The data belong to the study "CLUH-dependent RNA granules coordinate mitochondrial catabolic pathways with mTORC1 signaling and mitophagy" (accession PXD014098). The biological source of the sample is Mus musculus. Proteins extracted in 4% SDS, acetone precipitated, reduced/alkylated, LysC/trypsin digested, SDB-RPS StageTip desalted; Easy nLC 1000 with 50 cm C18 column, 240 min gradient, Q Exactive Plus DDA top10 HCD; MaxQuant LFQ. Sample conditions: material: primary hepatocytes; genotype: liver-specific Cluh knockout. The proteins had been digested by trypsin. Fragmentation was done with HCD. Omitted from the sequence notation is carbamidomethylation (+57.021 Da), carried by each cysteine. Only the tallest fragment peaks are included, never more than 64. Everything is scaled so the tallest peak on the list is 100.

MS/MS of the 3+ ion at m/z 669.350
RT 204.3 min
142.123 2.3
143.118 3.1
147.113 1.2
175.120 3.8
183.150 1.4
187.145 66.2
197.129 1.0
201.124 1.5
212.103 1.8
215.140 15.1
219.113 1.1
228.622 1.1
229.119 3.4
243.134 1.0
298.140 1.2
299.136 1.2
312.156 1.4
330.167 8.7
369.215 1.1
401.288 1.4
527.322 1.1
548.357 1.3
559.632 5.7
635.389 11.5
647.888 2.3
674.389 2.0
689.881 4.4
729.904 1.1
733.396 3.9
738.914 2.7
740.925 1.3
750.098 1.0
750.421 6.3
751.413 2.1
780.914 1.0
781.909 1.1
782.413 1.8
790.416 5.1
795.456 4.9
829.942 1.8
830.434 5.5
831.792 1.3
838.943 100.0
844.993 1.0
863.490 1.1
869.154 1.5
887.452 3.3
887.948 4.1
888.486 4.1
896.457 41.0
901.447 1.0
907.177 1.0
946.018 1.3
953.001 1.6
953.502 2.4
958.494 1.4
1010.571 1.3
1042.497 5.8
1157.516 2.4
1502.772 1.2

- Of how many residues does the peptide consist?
  It contains 17 residues.

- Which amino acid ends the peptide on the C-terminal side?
  Arginine, i.e. R.

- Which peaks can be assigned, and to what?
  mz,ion
175.120,y1
187.145,a2
197.129,b2-18
201.124,LD-28 internal
212.103,PN internal
215.140,b2
229.119,LD internal
299.136,PNS internal
312.156,b3-18
330.167,b3
401.288,y3
548.357,y4
559.632,y14^3
635.389,y5
689.881,y11^2
733.396,y12^2
750.421,y6
781.909,y13-17^2
782.413,y13-17^2 iso1
790.416,y13^2
829.942,y14-18^2
830.434,y14-17^2
838.943,y14^2
887.452,y15-18^2
887.948,y15-17^2
896.457,y15^2
953.001,y16^2
953.502,y16^2 iso1
1010.571,y8

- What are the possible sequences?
  TLDPNSPRDFIDSFLIR (firm)